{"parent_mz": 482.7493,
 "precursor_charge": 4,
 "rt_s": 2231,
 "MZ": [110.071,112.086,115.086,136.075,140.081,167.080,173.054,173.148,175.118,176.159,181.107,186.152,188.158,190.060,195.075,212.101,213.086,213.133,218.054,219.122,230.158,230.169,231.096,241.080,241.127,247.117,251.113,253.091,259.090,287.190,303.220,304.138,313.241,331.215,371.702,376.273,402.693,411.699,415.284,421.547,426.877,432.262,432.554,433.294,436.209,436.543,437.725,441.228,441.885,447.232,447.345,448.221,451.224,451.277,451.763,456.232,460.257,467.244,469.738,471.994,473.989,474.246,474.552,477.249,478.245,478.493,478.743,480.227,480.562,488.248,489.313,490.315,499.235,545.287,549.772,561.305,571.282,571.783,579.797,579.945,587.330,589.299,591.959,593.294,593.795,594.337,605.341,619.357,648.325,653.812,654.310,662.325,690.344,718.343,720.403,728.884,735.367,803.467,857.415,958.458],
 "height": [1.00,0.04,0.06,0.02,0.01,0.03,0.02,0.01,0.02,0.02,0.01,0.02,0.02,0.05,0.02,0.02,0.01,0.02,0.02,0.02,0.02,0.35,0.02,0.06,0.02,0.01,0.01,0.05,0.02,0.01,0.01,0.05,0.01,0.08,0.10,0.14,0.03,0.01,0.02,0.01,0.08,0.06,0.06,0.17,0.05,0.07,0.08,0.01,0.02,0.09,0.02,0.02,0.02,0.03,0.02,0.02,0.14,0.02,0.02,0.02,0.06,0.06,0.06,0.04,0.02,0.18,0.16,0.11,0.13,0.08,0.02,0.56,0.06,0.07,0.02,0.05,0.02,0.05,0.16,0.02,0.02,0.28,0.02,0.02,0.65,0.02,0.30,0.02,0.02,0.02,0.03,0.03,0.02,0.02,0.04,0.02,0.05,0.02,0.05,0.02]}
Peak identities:
- y1, 376.273
- y2, 433.294
- y3, 490.315
- y4, 605.341
- y5++, 371.702
- y7++, 477.249
- y10+++, 447.232
- b1, 331.215
- b2, 460.257
- b3, 589.299
- b4, 718.343
- b5++, 437.725
- b6++, 488.248
- b8++, 593.795
- b9++, 662.325
- b9+++, 441.885
- b10+++, 480.227
- b11+++, 499.235
- y2-H2O, 415.284
- y4-H2O, 587.330
- b5-NH3, 857.415
- b6-NH3, 958.458
- b9-NH3++, 653.812
- a1, 303.220
- a2, 432.262
- a3, 561.305
- a4, 690.344
- prec-H2O++++, 478.245
- prec-NH3++++, 478.493
- DG internal, 173.054
- PN internal, 212.101
- EE-CO internal, 231.096
- EE-H2O internal, 241.080
- HD internal, 253.091
- EE internal, 259.090
- imm(H), 110.071
- imm(R-NH3), 112.086
- whole tag, 230.169
- prec-NH3++++ iso1, 478.743
- b10+++ iso1, 480.562
- b9-NH3++ iso1, 654.310
Candidates, best first:
* [+229.1629]-TEEERTPNHDGGK[+229.1629] [almost certain]
Calculated mass: 1926.9801 Da | Share of listed intensity explained: 75% | Bond coverage: 11 of 12 | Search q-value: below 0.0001 | Neutral mass: 1926.968 Da | Order not fixed by the main ion series: P7-N8

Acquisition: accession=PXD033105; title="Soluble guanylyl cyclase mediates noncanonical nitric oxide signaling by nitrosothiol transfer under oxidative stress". Organisms in this study: Mus musculus and Rattus norvegicus. The enzyme used for digestion was trypsin. These spectra were measured on Q Exactive HF.